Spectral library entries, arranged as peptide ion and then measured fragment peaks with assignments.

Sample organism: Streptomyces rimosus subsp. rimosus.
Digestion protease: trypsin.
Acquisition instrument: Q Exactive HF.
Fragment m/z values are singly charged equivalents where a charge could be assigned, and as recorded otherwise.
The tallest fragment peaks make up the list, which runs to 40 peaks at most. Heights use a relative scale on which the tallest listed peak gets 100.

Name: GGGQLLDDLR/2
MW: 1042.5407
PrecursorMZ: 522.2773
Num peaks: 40
75.0562 11
84.0453 6 imm. Q-NH3
86.0973 61 imm. L/I
87.0562 5 a2+
101.0717 11 imm. Q
110.0720 11
115.0509 14 b2+
120.0814 9
127.0509 5
129.1029 8
136.0763 7
147.1133 6
158.0930 7 y1-NH3+
172.0724 14 b3+
175.1197 43 y1+
185.1655 9
186.0880 32 int(GQ)
189.1004 22
197.1294 5
201.1243 10
217.0826 24
235.1078 6
243.1102 8 int(GGQ)
246.1570 10
271.1766 11 y2-NH3+
288.2041 81 y2+
300.1312 15 b4+
330.1668 9
368.1938 16
385.2184 7 y3-H2O+
396.1894 5 b5-NH3+
403.2321 18 y3+
518.2592 31 y4+
545.3068 8
616.3433 23
631.3432 60 y5+
715.4116 12
744.4278 49 y6+
828.4985 7
1043.6151 100
ID confidence: 99%

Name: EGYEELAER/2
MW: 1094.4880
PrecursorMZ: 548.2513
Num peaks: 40
84.0452 8 imm. E-H2O
86.0973 17 imm. L/I
102.0557 22 a1+
110.0719 6
136.0761 100 imm. Y
141.0656 3
157.1341 13 int(LA-CO)
158.0924 2 y1-NH3+
169.0610 9 b2-H2O+
175.1194 22 y1+
185.1284 3 int(LA)
187.0720 7 b2+
191.0832 5
193.0974 6 int(GY-CO)
221.0920 2 int(GY)
241.0825 4 int(EE-H2O)
259.0933 6 int(EE)
265.1195 6 int(YE-CO)
287.1345 3 y2-NH3+
293.1139 12 int(YE)
304.1292 14
304.1621 10 y2+
332.1242 8 b3-H2O+
358.1715 3 y3-NH3+
375.1991 32 y3+
412.2304 4
422.1564 3 int(YEE)
461.1679 4 b4-H2O+
488.2841 41 y4+
525.3135 3
599.3168 8 y5-H2O+
617.3262 43 y5+
710.3485 5
728.3552 12 y6-H2O+
729.3806 9
729.9012 7
746.3687 37 y6+
772.3935 3
909.4283 6 y7+
966.4512 7 y8+
ID confidence: 99%